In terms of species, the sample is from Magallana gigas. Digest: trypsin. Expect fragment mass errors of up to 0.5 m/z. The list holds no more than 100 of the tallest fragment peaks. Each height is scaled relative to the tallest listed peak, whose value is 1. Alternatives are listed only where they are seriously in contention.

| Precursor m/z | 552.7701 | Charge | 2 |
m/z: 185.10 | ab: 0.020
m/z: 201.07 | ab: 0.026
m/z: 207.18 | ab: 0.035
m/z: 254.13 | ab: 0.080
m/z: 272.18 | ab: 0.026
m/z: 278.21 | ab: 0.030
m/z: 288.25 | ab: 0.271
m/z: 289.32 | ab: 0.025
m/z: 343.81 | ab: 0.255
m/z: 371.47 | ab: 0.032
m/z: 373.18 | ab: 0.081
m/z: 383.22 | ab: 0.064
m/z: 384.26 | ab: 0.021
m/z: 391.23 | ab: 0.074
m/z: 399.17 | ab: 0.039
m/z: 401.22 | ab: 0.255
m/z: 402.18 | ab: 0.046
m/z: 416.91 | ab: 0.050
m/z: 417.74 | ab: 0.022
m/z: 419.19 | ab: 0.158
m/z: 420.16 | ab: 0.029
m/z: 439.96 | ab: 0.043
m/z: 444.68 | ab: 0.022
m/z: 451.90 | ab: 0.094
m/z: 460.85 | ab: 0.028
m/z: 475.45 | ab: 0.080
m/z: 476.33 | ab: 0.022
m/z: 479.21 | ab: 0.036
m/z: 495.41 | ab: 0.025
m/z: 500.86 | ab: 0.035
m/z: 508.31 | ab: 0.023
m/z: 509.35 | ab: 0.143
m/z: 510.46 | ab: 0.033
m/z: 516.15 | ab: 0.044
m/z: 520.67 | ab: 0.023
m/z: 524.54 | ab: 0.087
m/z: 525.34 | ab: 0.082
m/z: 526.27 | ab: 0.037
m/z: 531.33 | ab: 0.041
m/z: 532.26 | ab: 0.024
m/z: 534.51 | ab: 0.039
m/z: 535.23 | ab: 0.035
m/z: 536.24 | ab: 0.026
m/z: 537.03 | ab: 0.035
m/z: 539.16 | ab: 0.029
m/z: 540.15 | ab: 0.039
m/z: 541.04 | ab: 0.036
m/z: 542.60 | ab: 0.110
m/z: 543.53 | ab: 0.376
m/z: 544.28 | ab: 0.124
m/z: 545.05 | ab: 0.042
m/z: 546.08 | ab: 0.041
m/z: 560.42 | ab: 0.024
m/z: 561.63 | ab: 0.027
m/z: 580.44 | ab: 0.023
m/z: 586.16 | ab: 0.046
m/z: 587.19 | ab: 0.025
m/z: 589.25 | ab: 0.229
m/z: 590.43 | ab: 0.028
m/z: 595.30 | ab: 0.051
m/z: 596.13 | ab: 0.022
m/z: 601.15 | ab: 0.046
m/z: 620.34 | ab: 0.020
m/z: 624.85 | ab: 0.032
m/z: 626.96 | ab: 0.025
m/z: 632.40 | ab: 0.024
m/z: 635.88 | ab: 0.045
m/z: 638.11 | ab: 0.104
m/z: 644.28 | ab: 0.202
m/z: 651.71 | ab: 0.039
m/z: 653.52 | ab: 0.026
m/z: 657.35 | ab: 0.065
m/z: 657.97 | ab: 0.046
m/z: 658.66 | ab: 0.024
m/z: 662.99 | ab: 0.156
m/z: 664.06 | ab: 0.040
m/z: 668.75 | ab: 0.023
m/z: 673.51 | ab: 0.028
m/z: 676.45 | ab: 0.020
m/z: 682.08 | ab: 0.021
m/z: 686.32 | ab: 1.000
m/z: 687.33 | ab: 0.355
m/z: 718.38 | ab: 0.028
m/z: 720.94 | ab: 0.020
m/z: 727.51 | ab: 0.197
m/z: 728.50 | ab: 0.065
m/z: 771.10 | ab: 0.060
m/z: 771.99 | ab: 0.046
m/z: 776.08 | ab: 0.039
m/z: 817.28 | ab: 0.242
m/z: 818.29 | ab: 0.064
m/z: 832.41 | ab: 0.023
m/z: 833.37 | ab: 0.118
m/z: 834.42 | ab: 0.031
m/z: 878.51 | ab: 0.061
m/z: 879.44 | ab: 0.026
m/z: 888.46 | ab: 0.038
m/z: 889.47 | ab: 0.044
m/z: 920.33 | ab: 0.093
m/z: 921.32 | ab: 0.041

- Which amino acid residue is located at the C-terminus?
  Arginine (R)

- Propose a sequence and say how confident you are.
  SPSFPGEDLR, 99%

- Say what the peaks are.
  686.32	y6
543.53	p-H2O^2
687.33	y6 iso1
288.25	y2
401.22	b4-H2O
343.81	y6^2
817.28	b8
589.25	y5
419.19	b4
509.35	y9^2
833.37	y7
451.90	y8-H2O^2
920.33	y8
254.13	b3-H2O
391.23	a4
818.29	b8 iso1
402.18	b4-H2O iso1
516.15	b5
921.32	y8 iso1
834.42	y7 iso1
420.16	b4 iso1
590.43	y5 iso1
272.18	b3
532.26	y4
185.10	b2

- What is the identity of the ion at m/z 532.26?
  The peak at m/z 532.26 is y4: the last 4 residues (EDLR), charge 1+.

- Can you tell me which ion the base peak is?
  m/z 686.32 represents y6, namely the last 6 residues (PGEDLR), charge 1+.